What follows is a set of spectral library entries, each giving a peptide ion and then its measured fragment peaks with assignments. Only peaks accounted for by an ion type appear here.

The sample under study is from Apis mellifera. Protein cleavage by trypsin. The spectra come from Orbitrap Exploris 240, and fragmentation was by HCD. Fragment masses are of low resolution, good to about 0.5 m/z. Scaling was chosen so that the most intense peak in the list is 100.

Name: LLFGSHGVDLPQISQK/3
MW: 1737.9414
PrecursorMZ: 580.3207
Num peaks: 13
147.14 34 y1
199.23 100 a2
227.18 42 b2
258.21 19 y2-NH3
302.21 18 y5++
328.27 13 b6++
362.29 31 y3
475.34 17 y4
700.44 54 y6
701.37 25 y6 isotope
813.46 40 y7 or y15++
928.54 16 y8
1084.67 16 y10
Confidence in the match: near certain

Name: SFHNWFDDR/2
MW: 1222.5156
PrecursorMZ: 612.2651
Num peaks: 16
110.21 57 immonium H
120.13 100 immonium F
157.15 22 y1-H2O
159.22 28 immonium W
175.14 91 y1
207.16 56 a2
217.10 47 b2-H2O
273.17 25 y2-NH3
290.20 88 y2
354.22 34 b3-H2O
372.23 47 b3
495.27 22 y7++
552.22 20 y4
738.39 34 y5
852.42 63 y6
853.47 26 y6 isotope
Confidence in the match: near certain

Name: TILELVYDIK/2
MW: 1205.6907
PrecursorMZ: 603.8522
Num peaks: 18
129.18 13 y1-H2O
136.11 20 immonium Y
147.18 17 y1
187.21 100 a2
215.18 35 b2
242.28 8 y2-H2O
243.23 24 y2-NH3
260.27 17 y2
328.25 9 b3
358.20 7 y3-NH3
375.23 11 y3
429.32 7 a4
538.36 15 y4
637.41 9 y5
750.50 9 y6
879.50 8 y7
992.69 13 y8
993.60 10 y8 isotope
Confidence in the match: near certain

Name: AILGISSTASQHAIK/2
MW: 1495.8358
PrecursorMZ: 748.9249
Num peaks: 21
129.23 35 y1-H2O
130.15 54 y1-NH3
147.20 79 y1
157.21 100 a2
185.25 88 b2
260.27 18 y2
298.28 22 b3
327.32 24 a4
355.32 61 b4
440.41 25 a5
468.32 39 y4 or b5
596.41 17 y5
683.46 28 y6
754.51 19 y7
855.53 18 y8
883.48 17 b10-H2O
942.61 23 y9
1029.63 78 y10
1030.62 32 y10 isotope
1199.78 33 y12
1312.79 16 y13
Confidence in the match: near certain